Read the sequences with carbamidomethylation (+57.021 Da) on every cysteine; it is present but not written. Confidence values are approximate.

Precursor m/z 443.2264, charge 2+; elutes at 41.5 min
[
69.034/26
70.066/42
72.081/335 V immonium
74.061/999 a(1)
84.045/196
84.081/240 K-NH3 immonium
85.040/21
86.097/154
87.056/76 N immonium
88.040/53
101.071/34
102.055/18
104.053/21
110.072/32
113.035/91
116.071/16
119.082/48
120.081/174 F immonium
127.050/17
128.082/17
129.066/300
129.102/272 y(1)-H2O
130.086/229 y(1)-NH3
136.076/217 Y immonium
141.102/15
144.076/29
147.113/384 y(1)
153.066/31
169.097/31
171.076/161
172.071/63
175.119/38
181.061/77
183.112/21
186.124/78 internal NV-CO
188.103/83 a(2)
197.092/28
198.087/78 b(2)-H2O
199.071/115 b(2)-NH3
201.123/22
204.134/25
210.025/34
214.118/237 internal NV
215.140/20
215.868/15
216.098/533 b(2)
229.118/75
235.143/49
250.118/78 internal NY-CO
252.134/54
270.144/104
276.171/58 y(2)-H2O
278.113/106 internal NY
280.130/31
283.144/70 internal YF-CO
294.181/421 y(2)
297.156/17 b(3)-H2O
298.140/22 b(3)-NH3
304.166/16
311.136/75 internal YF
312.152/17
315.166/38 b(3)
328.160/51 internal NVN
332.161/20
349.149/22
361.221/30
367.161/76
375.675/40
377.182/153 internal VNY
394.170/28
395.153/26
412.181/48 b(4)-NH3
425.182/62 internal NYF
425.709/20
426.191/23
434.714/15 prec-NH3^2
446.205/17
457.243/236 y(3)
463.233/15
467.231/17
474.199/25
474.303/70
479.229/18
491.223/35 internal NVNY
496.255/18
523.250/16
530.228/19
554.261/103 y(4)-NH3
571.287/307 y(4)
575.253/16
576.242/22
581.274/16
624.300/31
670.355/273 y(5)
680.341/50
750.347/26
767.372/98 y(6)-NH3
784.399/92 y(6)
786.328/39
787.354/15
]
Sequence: TNVNYFK
Certainty: 99%
Elemental formula: C41H60N10O12
Theoretical neutral mass: 884.4392 Da
Mass error: -1.1 ppm
Share of listed intensity explained: 70%
Cleavages seen: 6 of 6
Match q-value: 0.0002
Source protein: Putative lipoprotein (PBR_1293, D8DTP2)

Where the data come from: Sample species: Segatella baroniae B14. The sample: strain: B14; material: cells; medium: M2-B. The protein sample was treated with trypsin for digestion. MS instrument: Q Exactive HF | fragmentation: HCD.